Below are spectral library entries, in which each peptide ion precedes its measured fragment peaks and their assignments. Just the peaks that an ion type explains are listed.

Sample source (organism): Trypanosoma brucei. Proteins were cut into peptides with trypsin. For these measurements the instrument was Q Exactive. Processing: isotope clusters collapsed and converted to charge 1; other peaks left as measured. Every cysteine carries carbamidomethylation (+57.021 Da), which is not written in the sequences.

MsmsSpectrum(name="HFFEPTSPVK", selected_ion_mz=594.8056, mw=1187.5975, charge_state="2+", data={102.0553: (112, "immonium E"), 110.0718: (999, "immonium H"), 120.0814: (206, "immonium F"), 129.1026: (624, "y1-H2O"), 130.0864: (157, "y1-NH3"), 147.1129: (416, "y1"), 257.1406: (562, "a2"), 285.1348: (559, "b2"), 343.2343: (275, "y3"), 414.1945: (160, "b3-H2O"), 561.2438: (195, "b4"), 628.3721: (271, "y6"), 828.3586: (51, "b7-H2O"), 904.4753: (401, "y8"), 1051.5388: (378, "y9")})
Posterior probability: 0.99

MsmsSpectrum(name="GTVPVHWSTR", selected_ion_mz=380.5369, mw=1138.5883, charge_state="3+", data={110.0718: (287, "immonium H"), 131.0818: (112, "a2"), 141.0662: (55, "b2-H2O"), 158.0926: (39, "y1-NH3"), 159.0768: (97, "b2"), 159.0919: (47, "immonium W"), 175.1194: (217, "y1"), 240.1345: (69, "b3-H2O"), 334.1878: (55, "int(PVH)"), 363.1990: (147, "y3"), 549.2793: (452, "y4"), 686.3380: (999, "y5"), 785.4062: (197, "y6"), 882.4601: (405, "y7"), 981.5287: (56, "y8")})
Posterior probability: 0.99